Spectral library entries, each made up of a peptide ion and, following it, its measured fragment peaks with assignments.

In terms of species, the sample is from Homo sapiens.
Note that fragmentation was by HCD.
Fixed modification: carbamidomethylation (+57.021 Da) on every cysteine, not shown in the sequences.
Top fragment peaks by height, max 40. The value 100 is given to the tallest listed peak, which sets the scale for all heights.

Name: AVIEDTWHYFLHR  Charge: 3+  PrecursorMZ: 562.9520
120.081 (Intensität 62) <F immonium>,
129.102 (Intensität 18),
130.065 (Intensität 28),
132.081 (Intensität 10),
136.076 (Intensität 19) <Y immonium>,
143.118 (Intensität 100) <a2>,
147.113 (Intensität 12),
156.077 (Intensität 10),
159.092 (Intensität 28) <W immonium>,
171.113 (Intensität 44) <b2>,
175.119 (Intensität 32) <y1>,
197.128 (Intensität 6),
209.128 (Intensität 14),
215.139 (Intensität 25) <int(IE-CO)>,
231.097 (Intensität 6),
243.133 (Intensität 14) <int(IE)>,
265.118 (Intensität 6),
270.124 (Intensität 24),
312.178 (Intensität 16) <y2>,
355.208 (Intensität 18),
425.261 (Intensität 15) <y3>,
436.729 (Intensität 21) <y6^2+>,
549.292 (Intensität 17),
572.331 (Intensität 31) <y4>,
580.295 (Intensität 17) <y8^2+>,
637.805 (Intensität 29) <y9^2+>,
640.304 (Intensität 16),
693.321 (Intensität 20) <y10-H2O^2+>,
696.359 (Intensität 19),
697.353 (Intensität 12),
702.326 (Intensität 30) <y10^2+>,
706.866 (Intensität 11),
735.392 (Intensität 65) <y5>,
753.388 (Intensität 14),
754.381 (Intensität 10),
758.869 (Intensität 72) <y11^2+>,
767.387 (Intensität 19),
872.452 (Intensität 53) <y6>,
1058.536 (Intensität 10) <y7>,
1274.609 (Intensität 11) <y9>
Confidence: near certain

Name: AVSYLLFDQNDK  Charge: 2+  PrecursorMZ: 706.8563
120.081 (Intensität 25) <F immonium>,
129.102 (Intensität 19) <y1-H2O>,
130.086 (Intensität 8) <y1-NH3>,
136.076 (Intensität 46) <Y immonium>,
143.118 (Intensität 93) <a2>,
147.112 (Intensität 9) <y1>,
159.076 (Intensität 20),
171.112 (Intensität 49) <b2>,
211.180 (Intensität 7),
223.107 (Intensität 73) <int(SY-CO)>,
230.113 (Intensität 15),
240.134 (Intensität 36) <b3-H2O>,
251.102 (Intensität 50) <int(SY)>,
258.145 (Intensität 32) <b3>,
346.176 (Intensität 25) <int(SYL-H2O)>,
359.154 (Intensität 18) <y3-NH3>,
364.187 (Intensität 56) <int(SYL)>,
375.203 (Intensität 15),
376.184 (Intensität 32) <y3>,
403.200 (Intensität 7) <b4-H2O>,
417.213 (Intensität 14),
435.224 (Intensität 23),
459.257 (Intensität 21),
486.229 (Intensität 17) <y4-H2O>,
487.214 (Intensität 47) <y4-NH3>,
504.238 (Intensität 29) <y4>,
530.299 (Intensität 8),
619.267 (Intensität 55) <y5>,
620.255 (Intensität 16),
740.306 (Intensität 9),
749.317 (Intensität 7),
766.335 (Intensität 100) <y6>,
841.359 (Intensität 26),
879.423 (Intensität 94) <y7>,
940.427 (Intensität 22),
992.504 (Intensität 50) <y8>,
1155.548 (Intensität 7),
1156.570 (Intensität 8),
1242.598 (Intensität 23) <y10>,
1243.609 (Intensität 24) <y10 13C>
Confidence: near certain